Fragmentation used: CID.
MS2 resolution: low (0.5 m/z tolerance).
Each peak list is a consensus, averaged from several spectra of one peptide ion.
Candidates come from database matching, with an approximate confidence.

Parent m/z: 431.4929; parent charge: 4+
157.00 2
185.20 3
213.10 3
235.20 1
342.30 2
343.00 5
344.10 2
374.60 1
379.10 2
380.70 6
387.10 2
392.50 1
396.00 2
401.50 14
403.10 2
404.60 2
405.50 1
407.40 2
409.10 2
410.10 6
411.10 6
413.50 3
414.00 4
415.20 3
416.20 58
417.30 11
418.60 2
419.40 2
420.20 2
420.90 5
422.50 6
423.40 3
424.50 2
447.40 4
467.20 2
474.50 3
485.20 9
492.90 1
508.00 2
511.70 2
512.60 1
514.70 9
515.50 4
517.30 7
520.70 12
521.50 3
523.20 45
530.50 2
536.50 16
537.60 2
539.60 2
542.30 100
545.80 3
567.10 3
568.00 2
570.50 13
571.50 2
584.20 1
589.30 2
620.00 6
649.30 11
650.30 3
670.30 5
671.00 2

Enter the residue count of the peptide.
The peptide is 16 residues long.

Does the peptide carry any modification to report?
No modification to report.

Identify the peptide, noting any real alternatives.
VGNLTVVGKEHDSVLR
Probability correct: 99%
Not ruled out: none

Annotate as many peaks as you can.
{"b5": 485.20, "y9(2+)": 520.70, "y14(3+)": 523.20, "y15(3+)": 542.30, "y10(2+)": 570.50, "y11(2+)": 620.00}

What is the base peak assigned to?
The peak at m/z 542.30 belongs to y15(3+), i.e. the last 15 residues (GNLTVVGKEHDSVLR), charge 3+.

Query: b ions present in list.
b5.

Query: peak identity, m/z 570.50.
The ion observed at m/z 570.50 is y10(2+). It represents the last 10 residues (VGKEHDSVLR), charge 2+.

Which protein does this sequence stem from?
Aspartate aminotransferase, cytoplasmic (Got1, P13221), residues 268 to 283.